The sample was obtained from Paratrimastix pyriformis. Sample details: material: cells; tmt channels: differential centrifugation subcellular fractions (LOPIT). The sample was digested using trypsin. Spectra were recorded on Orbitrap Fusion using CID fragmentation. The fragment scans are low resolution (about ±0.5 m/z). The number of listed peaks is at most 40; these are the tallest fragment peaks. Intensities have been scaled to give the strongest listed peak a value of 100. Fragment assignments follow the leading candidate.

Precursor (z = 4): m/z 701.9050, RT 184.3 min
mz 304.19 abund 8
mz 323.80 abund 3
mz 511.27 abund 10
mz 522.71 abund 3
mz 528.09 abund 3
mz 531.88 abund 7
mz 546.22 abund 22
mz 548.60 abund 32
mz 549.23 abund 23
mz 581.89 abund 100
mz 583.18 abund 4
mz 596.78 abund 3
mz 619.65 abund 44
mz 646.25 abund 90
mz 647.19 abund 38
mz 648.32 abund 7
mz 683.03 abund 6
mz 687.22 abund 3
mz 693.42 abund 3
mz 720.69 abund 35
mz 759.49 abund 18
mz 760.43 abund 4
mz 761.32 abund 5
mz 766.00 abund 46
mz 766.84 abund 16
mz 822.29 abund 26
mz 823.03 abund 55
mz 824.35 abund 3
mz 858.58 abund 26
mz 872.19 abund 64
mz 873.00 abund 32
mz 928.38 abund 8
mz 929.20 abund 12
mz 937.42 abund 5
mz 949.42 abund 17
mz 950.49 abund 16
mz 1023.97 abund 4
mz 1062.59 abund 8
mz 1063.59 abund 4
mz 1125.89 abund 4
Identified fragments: 549.23 [y(4)]; 646.25 [y(5)]; 323.80 [y(5)++]; 949.42 [y(7)]; 1062.59 [y(8)]; 531.88 [y(8)++]; 766.00 [b(12)++]; 822.29 [b(13)++]; 872.19 [b(14)++]; 928.38 [b(15)++]; 647.19 [y(5) isotope]; 1063.59 [y(8) isotope]
Best match: [TMT6plex]-LVVIAHDVDPIELVIW[Trp->Kynurenin]LPTLC[Carbamidomethyl]R
Estimated probability: 40%
Precursor neutral mass: 2803.591 Da